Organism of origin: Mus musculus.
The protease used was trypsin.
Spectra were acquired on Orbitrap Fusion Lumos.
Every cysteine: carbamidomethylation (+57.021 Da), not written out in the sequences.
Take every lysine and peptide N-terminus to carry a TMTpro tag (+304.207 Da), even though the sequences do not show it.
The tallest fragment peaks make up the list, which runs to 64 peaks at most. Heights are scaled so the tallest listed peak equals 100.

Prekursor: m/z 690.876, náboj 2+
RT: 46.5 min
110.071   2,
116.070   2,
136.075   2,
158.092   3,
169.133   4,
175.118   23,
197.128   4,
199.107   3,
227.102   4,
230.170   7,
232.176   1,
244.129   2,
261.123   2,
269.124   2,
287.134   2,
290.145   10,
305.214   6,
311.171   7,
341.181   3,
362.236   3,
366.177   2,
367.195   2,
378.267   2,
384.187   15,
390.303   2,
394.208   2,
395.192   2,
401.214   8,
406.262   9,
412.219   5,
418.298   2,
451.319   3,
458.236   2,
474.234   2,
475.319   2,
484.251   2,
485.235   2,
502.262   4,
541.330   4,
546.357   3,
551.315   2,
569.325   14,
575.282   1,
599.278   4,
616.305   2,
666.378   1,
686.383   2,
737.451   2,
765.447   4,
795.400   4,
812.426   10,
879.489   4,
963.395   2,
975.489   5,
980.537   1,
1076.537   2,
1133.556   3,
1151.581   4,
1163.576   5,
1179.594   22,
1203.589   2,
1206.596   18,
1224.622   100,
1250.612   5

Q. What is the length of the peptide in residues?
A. 9 residues long.

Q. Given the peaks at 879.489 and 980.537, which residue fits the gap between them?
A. Here the gap is 101.048, a match for threonine (T) with its residue mass of 101.048.

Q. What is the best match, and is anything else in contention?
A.
* TYPVNTPER, 99%

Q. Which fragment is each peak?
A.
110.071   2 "?",
116.070   2 "?",
136.075   2 "immonium Y",
158.092   3 "y1-NH3",
169.133   4 "?",
175.118   23 "y1",
197.128   4 "?",
199.107   3 "?",
227.102   4 "?",
230.170   7 "?",
232.176   1 "?",
244.129   2 "?",
261.123   2 "?",
269.124   2 "?",
287.134   2 "y2-NH3",
290.145   10 "?",
305.214   6 "cleaved tag",
311.171   7 "int PVN",
341.181   3 "?",
362.236   3 "?",
366.177   2 "?",
367.195   2 "?",
378.267   2 "a1",
384.187   15 "y3-NH3",
390.303   2 "?",
394.208   2 "?",
395.192   2 "?",
401.214   8 "y3",
406.262   9 "b1",
412.219   5 "int PVNT",
418.298   2 "?",
451.319   3 "?",
458.236   2 "?",
474.234   2 "int YPVN",
475.319   2 "?",
484.251   2 "y4-H2O",
485.235   2 "y4-NH3",
502.262   4 "y4",
541.330   4 "a2",
546.357   3 "?",
551.315   2 "b2-H2O",
569.325   14 "b2",
575.282   1 "?",
599.278   4 "y5-NH3",
616.305   2 "y5",
666.378   1 "b3",
686.383   2 "?",
737.451   2 "a4",
765.447   4 "b4",
795.400   4 "y7-NH3",
812.426   10 "y7",
879.489   4 "b5",
963.395   2 "?",
975.489   5 "y8",
980.537   1 "b6",
1076.537   2 "?",
1133.556   3 "?",
1151.581   4 "?",
1163.576   5 "?",
1179.594   22 "?",
1203.589   2 "?",
1206.596   18 "?",
1224.622   100 "?",
1250.612   5 "?"